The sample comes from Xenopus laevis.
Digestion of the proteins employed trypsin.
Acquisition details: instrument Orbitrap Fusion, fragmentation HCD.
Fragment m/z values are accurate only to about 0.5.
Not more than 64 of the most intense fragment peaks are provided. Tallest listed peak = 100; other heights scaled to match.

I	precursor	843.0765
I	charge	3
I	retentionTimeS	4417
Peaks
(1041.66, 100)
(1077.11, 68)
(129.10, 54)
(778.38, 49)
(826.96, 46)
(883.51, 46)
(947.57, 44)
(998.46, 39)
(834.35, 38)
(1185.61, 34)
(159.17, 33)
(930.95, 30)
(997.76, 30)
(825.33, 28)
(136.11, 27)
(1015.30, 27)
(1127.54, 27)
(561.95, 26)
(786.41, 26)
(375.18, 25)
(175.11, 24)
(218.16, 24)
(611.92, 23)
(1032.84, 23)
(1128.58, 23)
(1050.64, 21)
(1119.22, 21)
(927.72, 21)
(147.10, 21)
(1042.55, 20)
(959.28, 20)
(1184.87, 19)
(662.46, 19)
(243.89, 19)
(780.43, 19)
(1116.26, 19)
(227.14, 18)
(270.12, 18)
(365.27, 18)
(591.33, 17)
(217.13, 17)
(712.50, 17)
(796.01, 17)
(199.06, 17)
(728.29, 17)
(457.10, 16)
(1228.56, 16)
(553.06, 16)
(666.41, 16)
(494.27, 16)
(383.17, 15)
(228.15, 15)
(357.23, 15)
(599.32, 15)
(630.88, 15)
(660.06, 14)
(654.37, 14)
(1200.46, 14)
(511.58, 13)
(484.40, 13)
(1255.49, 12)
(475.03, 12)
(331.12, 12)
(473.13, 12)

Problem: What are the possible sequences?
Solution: ASSEASTQLSYASTGREFAAFFAK
Confidence: very high

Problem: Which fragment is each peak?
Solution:
* 129.10 = y1-H2O
* 136.11 = imm Y
* 147.10 = y1
* 159.17 = b2
* 218.16 = y2
* 357.23 = b4-H2O
* 365.27 = y3
* 375.18 = b4
* 494.27 = y4-H2O
* 654.37 = y6
* 666.41 = y12++
* 712.50 = b15-H2O++ or y20-H2O+++
* 826.96 = y15++
* 883.51 = y16++
* 947.57 = y17++
* 998.46 = y18++
* 1041.66 = y19++
* 1077.11 = y20++
* 1228.56 = y23++

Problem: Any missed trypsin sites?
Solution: No cut occurred after R16, so the count is 1.

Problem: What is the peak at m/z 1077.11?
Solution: The peak at m/z 1077.11 is assigned to y20++, which represents the last 20 residues (ASTQLSYASTGREFAAFFAK), charge 2+.